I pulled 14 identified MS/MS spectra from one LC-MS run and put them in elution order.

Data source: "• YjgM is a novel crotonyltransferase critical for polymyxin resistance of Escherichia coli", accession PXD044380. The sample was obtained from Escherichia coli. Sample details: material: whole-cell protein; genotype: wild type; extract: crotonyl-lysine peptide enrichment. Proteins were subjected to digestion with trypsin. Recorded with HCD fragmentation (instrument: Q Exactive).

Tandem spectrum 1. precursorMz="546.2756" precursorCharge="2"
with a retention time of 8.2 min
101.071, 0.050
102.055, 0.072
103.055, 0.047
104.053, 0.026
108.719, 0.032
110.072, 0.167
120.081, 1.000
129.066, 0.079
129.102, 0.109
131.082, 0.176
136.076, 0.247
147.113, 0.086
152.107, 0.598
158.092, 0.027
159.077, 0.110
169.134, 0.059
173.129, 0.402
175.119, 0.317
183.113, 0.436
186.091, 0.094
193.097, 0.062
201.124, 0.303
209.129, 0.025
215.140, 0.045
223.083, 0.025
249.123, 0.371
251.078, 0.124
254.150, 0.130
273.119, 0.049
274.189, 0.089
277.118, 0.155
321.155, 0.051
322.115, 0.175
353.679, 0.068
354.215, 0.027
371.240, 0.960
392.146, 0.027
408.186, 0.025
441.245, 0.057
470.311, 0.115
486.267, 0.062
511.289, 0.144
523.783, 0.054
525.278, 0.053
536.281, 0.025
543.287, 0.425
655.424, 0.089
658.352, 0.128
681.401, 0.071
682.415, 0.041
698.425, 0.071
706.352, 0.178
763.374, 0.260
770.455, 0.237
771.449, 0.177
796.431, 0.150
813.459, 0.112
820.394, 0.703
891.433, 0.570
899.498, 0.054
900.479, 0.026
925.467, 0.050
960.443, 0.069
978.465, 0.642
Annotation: 175.119 y1 +R | 371.240 y2 +K[Crotonyl] | 486.267 y3 +D | 543.287 y4 +G | 706.352 y5 +Y | 353.679 y5^2 | 763.374 y6 +G | 820.394 y7 +G | 891.433 y8 +A | 978.465 y9 +S | 201.124 b2 +IS | 158.092 y1-NH3 | 354.215 y2-NH3 | 525.278 y4-H2O | 183.113 b2-H2O | 254.150 b3-H2O | 173.129 a2 | 101.071 int AG-CO | 129.066 int AG | 131.082 int SA-CO | 159.077 int SA | 273.119 int SAGG | 136.076 immonium Y
Best match: ISAGGYGDK[Crotonyl]R - 0.99

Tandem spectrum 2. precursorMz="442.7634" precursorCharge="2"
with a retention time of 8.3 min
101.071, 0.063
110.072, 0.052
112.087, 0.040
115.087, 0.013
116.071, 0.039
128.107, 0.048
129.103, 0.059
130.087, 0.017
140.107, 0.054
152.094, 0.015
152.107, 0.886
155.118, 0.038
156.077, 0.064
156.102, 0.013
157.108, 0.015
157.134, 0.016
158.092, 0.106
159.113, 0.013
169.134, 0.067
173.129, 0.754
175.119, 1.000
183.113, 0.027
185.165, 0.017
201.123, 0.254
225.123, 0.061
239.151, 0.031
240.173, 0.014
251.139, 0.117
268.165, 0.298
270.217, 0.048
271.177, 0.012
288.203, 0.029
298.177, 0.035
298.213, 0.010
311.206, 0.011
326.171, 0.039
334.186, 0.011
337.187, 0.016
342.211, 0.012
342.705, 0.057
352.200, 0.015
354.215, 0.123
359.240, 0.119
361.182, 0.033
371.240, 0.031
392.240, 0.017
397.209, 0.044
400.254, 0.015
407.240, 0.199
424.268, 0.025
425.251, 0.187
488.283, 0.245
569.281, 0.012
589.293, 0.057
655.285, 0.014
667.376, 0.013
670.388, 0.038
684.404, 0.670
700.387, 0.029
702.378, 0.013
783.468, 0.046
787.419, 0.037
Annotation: 175.119 y1 +R | 288.203 y2 +I | 359.240 y3 +A | 488.283 y4 +E | 684.404 y5 +K[Crotonyl] | 342.705 y5^2 | 783.468 y6 +V | 392.240 y6^2 | 201.123 b2 +TV | 157.108 y1-H2O | 158.092 y1-NH3 | 271.177 y2-NH3 | 342.211 y3-NH3 | 667.376 y5-NH3 | 183.113 b2-H2O | 173.129 a2 | 298.177 int K[Crotonyl]E-CO | 326.171 int K[Crotonyl]E | 397.209 int K[Crotonyl]EA | 112.087 immonium R-NH3
Best match: TVK[Crotonyl]EAIR - 0.99

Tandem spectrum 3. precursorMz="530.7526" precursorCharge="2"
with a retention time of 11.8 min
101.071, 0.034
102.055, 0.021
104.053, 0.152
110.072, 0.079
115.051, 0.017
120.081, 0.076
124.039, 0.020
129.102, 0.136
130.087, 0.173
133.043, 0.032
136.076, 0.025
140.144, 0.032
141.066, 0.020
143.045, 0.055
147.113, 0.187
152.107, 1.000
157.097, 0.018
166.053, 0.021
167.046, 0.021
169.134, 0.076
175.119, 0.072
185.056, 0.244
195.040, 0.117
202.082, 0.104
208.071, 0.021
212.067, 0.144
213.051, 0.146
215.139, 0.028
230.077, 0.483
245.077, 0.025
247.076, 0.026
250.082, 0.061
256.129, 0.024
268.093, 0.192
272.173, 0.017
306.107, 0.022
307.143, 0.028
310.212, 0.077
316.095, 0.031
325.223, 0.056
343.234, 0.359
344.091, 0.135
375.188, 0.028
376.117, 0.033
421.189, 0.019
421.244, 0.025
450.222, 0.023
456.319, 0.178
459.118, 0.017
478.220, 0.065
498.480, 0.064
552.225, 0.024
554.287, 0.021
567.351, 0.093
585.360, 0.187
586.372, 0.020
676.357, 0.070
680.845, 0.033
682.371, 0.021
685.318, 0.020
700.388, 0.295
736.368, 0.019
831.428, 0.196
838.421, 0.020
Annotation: 147.113 y1 +K | 343.234 y2 +K[Crotonyl] | 456.319 y3 +L | 585.360 y4 +E | 700.388 y5 +D | 831.428 y6 +M | 230.077 b2 +DN | 129.102 y1-H2O | 130.087 y1-NH3 | 325.223 y2-H2O | 567.351 y4-H2O | 682.371 y5-H2O | 212.067 b2-H2O | 213.051 b2-NH3 | 344.091 b3-NH3 | 459.118 b4-NH3 | 202.082 a2 | 245.077 int DE | 247.076 int MD | 310.212 int LK[Crotonyl] | 376.117 int MDE | 554.287 int DELK[Crotonyl] | 102.055 immonium E | 104.053 immonium M
Best match: DNMDELK[Crotonyl]K - 0.98

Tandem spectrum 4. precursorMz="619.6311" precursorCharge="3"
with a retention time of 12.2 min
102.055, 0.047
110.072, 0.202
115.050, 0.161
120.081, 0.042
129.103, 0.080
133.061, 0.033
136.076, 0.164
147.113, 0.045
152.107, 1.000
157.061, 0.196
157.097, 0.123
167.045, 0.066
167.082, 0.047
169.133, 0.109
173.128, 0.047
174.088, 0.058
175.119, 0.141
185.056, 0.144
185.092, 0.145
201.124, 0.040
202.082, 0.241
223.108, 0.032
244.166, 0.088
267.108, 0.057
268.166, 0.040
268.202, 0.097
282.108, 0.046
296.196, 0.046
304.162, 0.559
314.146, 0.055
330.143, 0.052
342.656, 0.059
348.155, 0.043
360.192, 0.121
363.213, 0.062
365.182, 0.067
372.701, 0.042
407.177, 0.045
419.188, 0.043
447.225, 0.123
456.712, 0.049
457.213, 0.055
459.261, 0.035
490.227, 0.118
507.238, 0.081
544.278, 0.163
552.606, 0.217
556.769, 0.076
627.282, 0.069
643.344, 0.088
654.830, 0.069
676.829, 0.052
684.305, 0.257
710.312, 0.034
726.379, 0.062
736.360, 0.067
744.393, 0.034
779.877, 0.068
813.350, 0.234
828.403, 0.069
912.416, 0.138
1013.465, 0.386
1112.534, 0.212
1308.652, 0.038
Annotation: 175.119 y1 +R | 304.162 y2 +E | 419.188 y3 +D | 490.227 y4 +A | 627.282 y5 +H | 314.146 y5^2 | 684.305 y6 +G | 342.656 y6^2 | 813.350 y7 +E | 407.177 y7^2 | 912.416 y8 +V | 456.712 y8^2 | 1013.465 y9 +T | 507.238 y9^2 | 1112.534 y10 +V | 556.769 y10^2 | 1308.652 y11 +K[Crotonyl] | 654.830 y11^2 | 736.360 y12^2 +Y | 779.877 y13^2 +S | 828.403 y14^2 +P | 552.606 y14^3 | 202.082 b2 +SN | 185.056 b2-NH3 | 282.108 b3-NH3 | 174.088 a2 | 157.097 int PS-CO | 167.082 int PS-H2O | 173.128 int VT-CO | 185.092 int PS | 201.124 int VT | 268.202 int K[Crotonyl]V-CO | 296.196 int K[Crotonyl]V | 330.143 int PSY-H2O | 348.155 int PSY | 360.192 int YK[Crotonyl] | 447.225 int SYK[Crotonyl] | 459.261 int YK[Crotonyl]V | 544.278 int PSYK[Crotonyl] | 643.344 int PSYK[Crotonyl]V | 744.393 int PSYK[Crotonyl]VT | 102.055 immonium E | 110.072 immonium H | 136.076 immonium Y | 457.213 y8^2 iso1
Best match: SNPSYK[Crotonyl]VTVEGHADER - 0.99

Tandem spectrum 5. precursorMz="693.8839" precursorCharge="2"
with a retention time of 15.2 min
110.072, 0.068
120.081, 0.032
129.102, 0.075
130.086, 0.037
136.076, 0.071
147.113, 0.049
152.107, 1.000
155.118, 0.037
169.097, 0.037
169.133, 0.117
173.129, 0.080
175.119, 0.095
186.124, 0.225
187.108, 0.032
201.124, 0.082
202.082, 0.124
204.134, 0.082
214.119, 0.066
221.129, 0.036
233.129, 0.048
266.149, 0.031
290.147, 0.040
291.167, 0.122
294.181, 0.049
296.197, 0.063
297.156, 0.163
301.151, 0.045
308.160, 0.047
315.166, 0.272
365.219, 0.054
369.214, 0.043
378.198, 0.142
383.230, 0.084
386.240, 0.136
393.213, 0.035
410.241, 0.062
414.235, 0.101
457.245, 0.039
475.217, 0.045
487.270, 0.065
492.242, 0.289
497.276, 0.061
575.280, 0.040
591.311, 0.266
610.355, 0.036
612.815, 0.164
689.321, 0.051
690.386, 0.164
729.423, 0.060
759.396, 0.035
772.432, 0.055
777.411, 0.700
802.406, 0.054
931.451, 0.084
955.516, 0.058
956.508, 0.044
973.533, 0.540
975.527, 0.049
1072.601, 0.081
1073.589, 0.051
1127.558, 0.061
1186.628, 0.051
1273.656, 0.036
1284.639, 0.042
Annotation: 147.113 y1 +K | 204.134 y2 +G | 291.167 y3 +S | 378.198 y4 +S | 492.242 y5 +N | 591.311 y6 +V | 690.386 y7 +V | 777.411 y8 +S | 973.533 y9 +K[Crotonyl] | 487.270 y9^2 | 1072.601 y10 +V | 201.124 b2 +LS | 315.166 b3 +N | 414.235 b4 +V | 610.355 b5 +K[Crotonyl] | 129.102 y1-H2O | 130.086 y1-NH3 | 186.124 y2-H2O | 187.108 y2-NH3 | 475.217 y5-NH3 | 759.396 y8-H2O | 955.516 y9-H2O | 956.508 y9-NH3 | 297.156 b3-H2O | 173.129 a2 | 386.240 a4 | 202.082 int SN | 214.119 int NV | 296.197 int VK[Crotonyl] | 301.151 int SNV | 365.219 int VK[Crotonyl]S-H2O | 383.230 int VK[Crotonyl]S | 410.241 int NVK[Crotonyl] | 497.276 int SNVK[Crotonyl]
Best match: LSNVK[Crotonyl]SVVNSSGK - 0.99

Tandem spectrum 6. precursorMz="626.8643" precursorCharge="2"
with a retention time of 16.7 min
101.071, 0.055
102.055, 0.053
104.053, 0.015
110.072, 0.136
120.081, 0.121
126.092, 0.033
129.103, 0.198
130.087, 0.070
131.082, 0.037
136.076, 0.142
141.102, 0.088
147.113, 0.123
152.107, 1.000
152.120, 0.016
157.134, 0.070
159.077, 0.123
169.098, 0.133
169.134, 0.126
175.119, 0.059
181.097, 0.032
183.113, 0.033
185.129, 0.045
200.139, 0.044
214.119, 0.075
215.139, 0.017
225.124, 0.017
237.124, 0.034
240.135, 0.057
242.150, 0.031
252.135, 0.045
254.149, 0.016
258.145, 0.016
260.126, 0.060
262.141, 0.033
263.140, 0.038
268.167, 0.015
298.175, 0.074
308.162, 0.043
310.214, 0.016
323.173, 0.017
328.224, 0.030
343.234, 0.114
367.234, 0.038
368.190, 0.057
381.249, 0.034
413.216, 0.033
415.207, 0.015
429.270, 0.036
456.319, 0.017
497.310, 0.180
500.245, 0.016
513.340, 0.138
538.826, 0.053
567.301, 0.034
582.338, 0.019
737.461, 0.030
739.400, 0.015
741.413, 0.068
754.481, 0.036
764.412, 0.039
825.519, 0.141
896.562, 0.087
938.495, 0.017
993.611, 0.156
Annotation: 147.113 y1 +K | 343.234 y2 +K[Crotonyl] | 456.319 y3 +L | 513.340 y4 +G | 754.481 y6 +QI | 825.519 y7 +A | 896.562 y8 +A | 993.611 y9 +P | 497.310 y9^2 | 159.077 b2 +TG | 260.126 b3 +T | 129.103 y1-H2O | 130.087 y1-NH3 | 737.461 y6-NH3 | 538.826 y10-H2O^2 | 131.082 a2 | 240.135 int PAA | 367.234 int GLK[Crotonyl] | 101.071 immonium Q
Best match: TGTPAAQIGLK[Crotonyl]K - 0.99

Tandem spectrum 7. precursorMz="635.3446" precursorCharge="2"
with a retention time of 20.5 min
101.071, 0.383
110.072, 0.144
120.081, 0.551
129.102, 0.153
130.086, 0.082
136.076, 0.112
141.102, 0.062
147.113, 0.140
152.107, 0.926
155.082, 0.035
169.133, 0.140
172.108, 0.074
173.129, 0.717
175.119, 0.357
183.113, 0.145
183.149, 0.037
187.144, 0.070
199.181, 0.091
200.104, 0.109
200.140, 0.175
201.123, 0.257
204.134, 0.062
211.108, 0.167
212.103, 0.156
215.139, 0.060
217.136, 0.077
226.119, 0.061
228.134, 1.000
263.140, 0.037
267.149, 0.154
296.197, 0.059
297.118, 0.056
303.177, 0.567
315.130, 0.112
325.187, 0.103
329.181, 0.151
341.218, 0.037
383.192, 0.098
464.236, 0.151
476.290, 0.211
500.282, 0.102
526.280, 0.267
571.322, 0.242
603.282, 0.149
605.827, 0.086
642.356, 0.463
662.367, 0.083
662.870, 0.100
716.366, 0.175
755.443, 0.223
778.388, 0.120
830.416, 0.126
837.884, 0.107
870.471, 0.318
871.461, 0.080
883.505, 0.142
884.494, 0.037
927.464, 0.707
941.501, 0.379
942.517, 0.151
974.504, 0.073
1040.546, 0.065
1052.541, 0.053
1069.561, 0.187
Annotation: 175.119 y1 +R | 500.282 y3 +K[Crotonyl]E | 571.322 y4 +A | 642.356 y5 +A | 755.443 y6 +I | 870.471 y7 +D | 941.501 y8 +A | 1069.561 y9 +Q | 201.123 b2 +SI | 329.181 b3 +Q | 1052.541 y9-NH3 | 526.280 y9-H2O^2 | 183.113 b2-H2O | 383.192 b4-NH3 | 173.129 a2 | 315.130 int QAD | 101.071 immonium Q
Best match: SIQADIAAK[Crotonyl]ER - 0.99

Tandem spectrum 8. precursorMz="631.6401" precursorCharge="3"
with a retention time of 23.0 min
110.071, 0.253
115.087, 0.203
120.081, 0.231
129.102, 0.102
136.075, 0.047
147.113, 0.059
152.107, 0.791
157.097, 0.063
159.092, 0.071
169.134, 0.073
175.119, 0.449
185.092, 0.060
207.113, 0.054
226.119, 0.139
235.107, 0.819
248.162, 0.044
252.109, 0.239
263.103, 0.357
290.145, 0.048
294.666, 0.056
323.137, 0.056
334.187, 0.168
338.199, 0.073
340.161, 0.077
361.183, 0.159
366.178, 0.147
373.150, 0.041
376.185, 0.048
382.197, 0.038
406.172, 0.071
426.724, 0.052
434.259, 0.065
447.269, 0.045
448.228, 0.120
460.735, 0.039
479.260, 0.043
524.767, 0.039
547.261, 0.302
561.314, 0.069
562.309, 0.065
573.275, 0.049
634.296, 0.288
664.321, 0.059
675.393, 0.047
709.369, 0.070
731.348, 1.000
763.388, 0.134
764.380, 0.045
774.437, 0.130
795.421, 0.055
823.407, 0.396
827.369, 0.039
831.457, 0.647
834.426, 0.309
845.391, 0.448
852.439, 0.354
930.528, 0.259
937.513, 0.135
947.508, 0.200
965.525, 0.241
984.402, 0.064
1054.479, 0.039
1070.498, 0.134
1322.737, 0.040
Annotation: 175.119 y1 +R | 290.145 y2 +D | 361.183 y3 +A | 547.261 y4 +W | 634.296 y5 +S | 731.348 y6 +P | 366.178 y6^2 | 845.391 y7 +N | 1070.498 y9 +PQ | 263.103 b2 +DF | 376.185 b3 +L | 709.369 b5 +K[Crotonyl]H | 823.407 b6 +N | 460.735 b7^2 +P | 524.767 b8^2 +Q | 827.369 y7-H2O | 573.275 b9-NH3^2 | 235.107 a2 | 795.421 a6 | 157.097 int PS-CO | 185.092 int PS | 226.119 int PQ | 252.109 int HN | 334.187 int K[Crotonyl]H | 340.161 int NPQ | 373.150 int WAD | 447.269 int LK[Crotonyl]H | 448.228 int K[Crotonyl]HN | 561.314 int LK[Crotonyl]HN | 110.071 immonium H | 120.081 immonium F | 159.092 immonium W
Best match: DFLK[Crotonyl]HNPQNPSWADR - 0.99

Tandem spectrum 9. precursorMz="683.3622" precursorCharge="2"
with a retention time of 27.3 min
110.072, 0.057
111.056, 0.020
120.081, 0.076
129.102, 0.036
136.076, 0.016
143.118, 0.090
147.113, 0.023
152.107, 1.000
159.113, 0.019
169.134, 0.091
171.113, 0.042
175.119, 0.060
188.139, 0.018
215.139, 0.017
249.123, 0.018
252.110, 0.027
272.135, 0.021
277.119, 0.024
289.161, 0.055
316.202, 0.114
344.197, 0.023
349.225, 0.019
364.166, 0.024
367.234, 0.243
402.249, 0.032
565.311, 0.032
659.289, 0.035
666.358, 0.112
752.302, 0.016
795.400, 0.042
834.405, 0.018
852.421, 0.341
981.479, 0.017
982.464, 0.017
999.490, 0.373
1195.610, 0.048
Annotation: 175.119 y1 +R | 289.161 y2 +N | 402.249 y3 +I | 565.311 y4 +Y | 666.358 y5 +T | 795.400 y6 +E | 852.421 y7 +G | 999.490 y8 +F | 1195.610 y9 +K[Crotonyl] | 171.113 b2 +GL | 367.234 b3 +K[Crotonyl] | 272.135 y2-NH3 | 834.405 y7-H2O | 981.479 y8-H2O | 982.464 y8-NH3 | 349.225 b3-H2O | 143.118 a2 | 316.202 int K[Crotonyl]F-CO | 344.197 int K[Crotonyl]F | 120.081 immonium F | 136.076 immonium Y
Best match: GLK[Crotonyl]FGETYINR - 0.99

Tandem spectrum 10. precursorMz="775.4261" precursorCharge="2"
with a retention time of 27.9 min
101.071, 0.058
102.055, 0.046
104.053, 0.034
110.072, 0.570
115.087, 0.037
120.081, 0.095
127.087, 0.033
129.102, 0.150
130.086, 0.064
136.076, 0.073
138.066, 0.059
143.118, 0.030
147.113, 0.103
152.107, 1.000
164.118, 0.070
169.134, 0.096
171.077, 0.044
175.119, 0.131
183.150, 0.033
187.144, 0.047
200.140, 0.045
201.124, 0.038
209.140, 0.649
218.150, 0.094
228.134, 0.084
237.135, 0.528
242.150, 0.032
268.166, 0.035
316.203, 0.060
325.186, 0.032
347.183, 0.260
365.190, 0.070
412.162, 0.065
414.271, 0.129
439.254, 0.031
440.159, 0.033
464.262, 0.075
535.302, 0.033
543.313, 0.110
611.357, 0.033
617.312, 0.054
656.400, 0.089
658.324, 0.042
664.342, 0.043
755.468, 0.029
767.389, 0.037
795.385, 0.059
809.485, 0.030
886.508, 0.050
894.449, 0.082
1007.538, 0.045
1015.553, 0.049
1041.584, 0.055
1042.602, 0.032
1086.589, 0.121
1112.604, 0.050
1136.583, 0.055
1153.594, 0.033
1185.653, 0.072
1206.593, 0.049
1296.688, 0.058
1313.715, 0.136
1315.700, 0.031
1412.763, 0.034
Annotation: 147.113 y1 +K | 218.150 y2 +A | 414.271 y3 +K[Crotonyl] | 543.313 y4 +E | 656.400 y5 +I | 755.468 y6 +V | 886.508 y7 +M | 1015.553 y8 +E | 1086.589 y9 +A | 1185.653 y10 +V | 1313.715 y11 +Q | 237.135 b2 +HV | 365.190 b3 +Q | 464.262 b4 +V | 535.302 b5 +A | 664.342 b6 +E | 795.385 b7 +M | 894.449 b8 +V | 1007.538 b9 +I | 1136.583 b10 +E | 129.102 y1-H2O | 130.086 y1-NH3 | 200.140 y2-H2O | 201.124 y2-NH3 | 1296.688 y11-NH3 | 347.183 b3-H2O | 209.140 a2 | 767.389 a7 | 228.134 int VQ | 268.166 int K[Crotonyl]A | 439.254 int IEK[Crotonyl] | 101.071 immonium Q | 102.055 immonium E | 104.053 immonium M | 110.072 immonium H
Best match: HVQVAEMVIEK[Crotonyl]AK - 0.99

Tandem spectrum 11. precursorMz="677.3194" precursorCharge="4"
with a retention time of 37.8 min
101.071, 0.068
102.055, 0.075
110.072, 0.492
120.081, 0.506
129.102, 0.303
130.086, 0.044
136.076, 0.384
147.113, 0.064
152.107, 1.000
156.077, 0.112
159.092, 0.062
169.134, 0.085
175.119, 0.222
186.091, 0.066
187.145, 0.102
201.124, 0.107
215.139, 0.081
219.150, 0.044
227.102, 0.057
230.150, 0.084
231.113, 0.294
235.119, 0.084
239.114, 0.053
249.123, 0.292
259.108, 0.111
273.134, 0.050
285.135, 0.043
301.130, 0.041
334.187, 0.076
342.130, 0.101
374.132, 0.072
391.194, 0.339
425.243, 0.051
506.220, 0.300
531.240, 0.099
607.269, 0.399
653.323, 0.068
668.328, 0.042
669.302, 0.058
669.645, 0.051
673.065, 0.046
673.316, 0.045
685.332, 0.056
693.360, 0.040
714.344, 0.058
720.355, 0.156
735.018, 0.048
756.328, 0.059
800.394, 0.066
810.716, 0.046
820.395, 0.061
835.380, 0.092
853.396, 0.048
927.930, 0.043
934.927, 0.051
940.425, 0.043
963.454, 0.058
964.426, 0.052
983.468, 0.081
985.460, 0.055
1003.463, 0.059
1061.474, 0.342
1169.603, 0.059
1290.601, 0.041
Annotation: 175.119 y1 +R | 391.194 y3 +SE | 506.220 y4 +D | 607.269 y5 +T | 720.355 y6 +L | 835.380 y7 +D | 964.426 y8 +E | 1061.474 y9 +P | 531.240 y9^2 | 714.344 y12^2 +HTK | 853.396 y14^2 +MF | 934.927 y15^2 +Y | 1003.463 y16^2 +H | 669.302 y16^3 | 810.716 y19^3 +DLK[Crotonyl] | 259.108 b2-H2O | 374.132 b3-H2O | 820.395 b6-H2O | 983.468 b7-H2O | 927.930 b14-NH3^2 | 102.055 a1 | 249.123 a2 | 673.065 prec-NH3^4 | 187.145 int LT-CO | 215.139 int LT | 227.102 int PE | 230.150 int TK | 239.114 int HT | 273.134 int HY-CO | 285.135 int FH | 301.130 int HY | 334.187 int K[Crotonyl]H | 342.130 int PED | 110.072 immonium H | 120.081 immonium F | 136.076 immonium Y | 673.316 prec-NH3^4 iso1
Best match: EFDLK[Crotonyl]HYMFHTKPEDLTDSER - 0.99

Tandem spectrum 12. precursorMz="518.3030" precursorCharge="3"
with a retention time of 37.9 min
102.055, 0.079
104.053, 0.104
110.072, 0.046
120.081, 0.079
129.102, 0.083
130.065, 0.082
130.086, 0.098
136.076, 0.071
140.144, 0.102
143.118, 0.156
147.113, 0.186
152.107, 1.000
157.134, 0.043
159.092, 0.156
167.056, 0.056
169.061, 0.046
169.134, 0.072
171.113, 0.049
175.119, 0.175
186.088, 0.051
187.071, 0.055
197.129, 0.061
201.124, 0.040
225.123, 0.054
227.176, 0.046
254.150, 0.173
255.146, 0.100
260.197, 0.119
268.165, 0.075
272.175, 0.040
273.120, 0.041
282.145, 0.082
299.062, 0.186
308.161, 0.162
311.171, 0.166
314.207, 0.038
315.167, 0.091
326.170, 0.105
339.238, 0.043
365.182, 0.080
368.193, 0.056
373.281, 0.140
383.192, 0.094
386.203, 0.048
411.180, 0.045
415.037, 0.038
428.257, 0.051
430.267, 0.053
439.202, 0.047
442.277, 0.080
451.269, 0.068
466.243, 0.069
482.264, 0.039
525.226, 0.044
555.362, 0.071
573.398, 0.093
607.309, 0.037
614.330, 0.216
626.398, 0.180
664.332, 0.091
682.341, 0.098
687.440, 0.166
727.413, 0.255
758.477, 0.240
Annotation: 147.113 y1 +K | 260.197 y2 +I | 373.281 y3 +L | 573.398 y5 +SI | 687.440 y6 +N | 758.477 y7 +A | 187.071 b2 +EG | 682.341 b6 | 129.102 y1-H2O | 130.086 y1-NH3 | 169.061 b2-H2O | 282.145 b3-H2O | 607.309 b5-H2O | 664.332 b6-H2O | 102.055 a1 | 273.120 int ANS | 314.207 int SIL | 315.167 int NSI | 365.182 int EK[Crotonyl]G-H2O | 383.192 int EK[Crotonyl]G | 386.203 int IANS
Best match: EGIEK[Crotonyl]GIANSILIK - 0.99

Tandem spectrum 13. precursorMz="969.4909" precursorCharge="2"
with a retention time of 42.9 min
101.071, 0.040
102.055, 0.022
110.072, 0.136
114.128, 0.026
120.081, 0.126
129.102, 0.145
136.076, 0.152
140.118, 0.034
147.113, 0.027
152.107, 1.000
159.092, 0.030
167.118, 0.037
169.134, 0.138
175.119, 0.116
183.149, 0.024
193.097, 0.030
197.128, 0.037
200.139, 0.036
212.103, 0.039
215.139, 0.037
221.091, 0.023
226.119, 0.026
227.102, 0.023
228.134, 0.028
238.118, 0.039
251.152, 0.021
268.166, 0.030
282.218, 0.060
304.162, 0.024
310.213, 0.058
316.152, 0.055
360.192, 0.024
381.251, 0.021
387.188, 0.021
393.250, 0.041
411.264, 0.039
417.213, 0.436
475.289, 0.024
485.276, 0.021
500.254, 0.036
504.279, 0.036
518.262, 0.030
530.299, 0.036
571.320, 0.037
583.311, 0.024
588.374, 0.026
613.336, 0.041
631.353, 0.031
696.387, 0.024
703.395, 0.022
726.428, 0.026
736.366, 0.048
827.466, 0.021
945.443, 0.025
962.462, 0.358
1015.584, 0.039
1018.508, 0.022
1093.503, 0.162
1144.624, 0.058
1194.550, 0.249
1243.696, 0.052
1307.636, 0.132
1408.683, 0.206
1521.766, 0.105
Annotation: 175.119 y1 +R | 304.162 y2 +E | 504.279 y4 +SI | 736.366 y6 +TM | 962.462 y8 +PE | 1093.503 y9 +M | 1194.550 y10 +T | 1307.636 y11 +L | 1408.683 y12 +T | 1521.766 y13 +L | 221.091 b2 +GY | 417.213 b3 +K[Crotonyl] | 530.299 b4 +L | 945.443 y8-NH3 | 613.336 b5-H2O | 827.466 b7-H2O | 193.097 a2 | 197.128 int LT-H2O | 215.139 int LT | 227.102 int PE | 282.218 int K[Crotonyl]L-CO | 310.213 int K[Crotonyl]L | 360.192 int YK[Crotonyl] | 102.055 immonium E | 136.076 immonium Y
Best match: GYK[Crotonyl]LTLTMPETMSIER - 0.99

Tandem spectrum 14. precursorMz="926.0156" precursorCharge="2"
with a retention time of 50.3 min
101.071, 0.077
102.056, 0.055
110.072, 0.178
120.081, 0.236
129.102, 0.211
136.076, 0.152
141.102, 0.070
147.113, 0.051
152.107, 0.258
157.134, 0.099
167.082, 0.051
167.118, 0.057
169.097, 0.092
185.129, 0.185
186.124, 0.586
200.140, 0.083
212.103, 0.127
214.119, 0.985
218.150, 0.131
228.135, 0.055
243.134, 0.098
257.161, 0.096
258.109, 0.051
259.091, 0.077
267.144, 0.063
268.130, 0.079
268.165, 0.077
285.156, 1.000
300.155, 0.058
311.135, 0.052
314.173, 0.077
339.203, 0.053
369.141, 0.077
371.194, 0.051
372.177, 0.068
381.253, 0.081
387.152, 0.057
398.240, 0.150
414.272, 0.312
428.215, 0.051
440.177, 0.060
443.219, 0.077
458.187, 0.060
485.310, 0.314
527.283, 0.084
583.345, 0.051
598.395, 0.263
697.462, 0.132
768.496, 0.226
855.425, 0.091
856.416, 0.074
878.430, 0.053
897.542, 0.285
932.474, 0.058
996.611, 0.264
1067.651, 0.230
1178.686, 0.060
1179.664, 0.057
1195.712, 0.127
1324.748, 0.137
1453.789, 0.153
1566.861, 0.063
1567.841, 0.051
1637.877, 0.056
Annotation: 147.113 y1 +K | 218.150 y2 +A | 414.272 y3 +K[Crotonyl] | 485.310 y4 +A | 598.395 y5 +L | 697.462 y6 +V | 768.496 y7 +A | 897.542 y8 +E | 996.611 y9 +V | 1067.651 y10 +A | 1195.712 y11 +Q | 1324.748 y12 +E | 1453.789 y13 +E | 214.119 b2 +NV | 285.156 b3 +A | 398.240 b4 +L | 527.283 b5 +E | 855.425 b8 +EQA | 129.102 y1-H2O | 200.140 y2-H2O | 1178.686 y11-NH3 | 267.144 b3-H2O | 268.130 b3-NH3 | 186.124 a2 | 257.161 a3 | 157.134 int AL-CO | 185.129 int AL | 243.134 int LE | 258.109 int EQ | 259.091 int EE | 268.165 int AK[Crotonyl] | 300.155 int AVE | 314.173 int ALE | 339.203 int AK[Crotonyl]A | 369.141 int EEQ-H2O | 371.194 int AVEA | 372.177 int LEE | 381.253 int LAK[Crotonyl] | 387.152 int EEQ | 428.215 int EQAV | 458.187 int EEQA | 101.071 immonium Q | 102.056 immonium E
Best match: NVALEEQAVEAVLAK[Crotonyl]AK - 0.99